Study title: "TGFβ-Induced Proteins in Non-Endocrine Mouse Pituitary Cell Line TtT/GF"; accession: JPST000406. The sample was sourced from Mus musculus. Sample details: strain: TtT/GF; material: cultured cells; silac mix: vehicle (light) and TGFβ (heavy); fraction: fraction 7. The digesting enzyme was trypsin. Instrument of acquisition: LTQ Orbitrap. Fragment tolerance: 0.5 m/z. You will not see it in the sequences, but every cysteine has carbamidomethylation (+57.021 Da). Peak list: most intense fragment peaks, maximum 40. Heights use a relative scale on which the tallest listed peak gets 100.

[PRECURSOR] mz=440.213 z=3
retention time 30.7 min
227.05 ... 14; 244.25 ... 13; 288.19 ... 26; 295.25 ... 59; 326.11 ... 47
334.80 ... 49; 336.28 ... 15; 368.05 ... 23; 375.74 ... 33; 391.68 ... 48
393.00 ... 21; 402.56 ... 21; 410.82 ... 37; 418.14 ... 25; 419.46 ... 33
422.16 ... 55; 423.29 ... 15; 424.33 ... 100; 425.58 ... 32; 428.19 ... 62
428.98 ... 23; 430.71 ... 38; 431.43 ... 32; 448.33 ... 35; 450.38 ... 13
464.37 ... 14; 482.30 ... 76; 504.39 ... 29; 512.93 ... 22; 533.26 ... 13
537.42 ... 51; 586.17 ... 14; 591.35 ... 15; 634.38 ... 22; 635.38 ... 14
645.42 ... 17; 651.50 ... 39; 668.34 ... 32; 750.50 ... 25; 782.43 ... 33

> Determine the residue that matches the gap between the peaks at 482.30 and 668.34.
Observed 186.04, residue mass 186.08, matched to tryptophan (W).

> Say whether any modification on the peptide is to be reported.
Yes: a heavy SILAC label on R11.

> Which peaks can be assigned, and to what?
295.25 [y2 +NR(+6.02)]; 424.33 [y3 +E]; 537.42 [y4 +L]; 651.50 [y5 +N]; 419.46 [y6 2+ +W]; 591.35 [y10 2+]; 482.30 [b5]; 668.34 [b6 +W]; 334.80 [b6 2+]; 782.43 [b7 +N]; 391.68 [b7 2+]; 448.33 [b8 2+ +L]; 512.93 [b9 2+ +E]; 634.38 [y5-NH3]

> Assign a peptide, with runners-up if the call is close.
HGESAWNLENR(+6.02)
Est. probability: 0.99
Could also be: none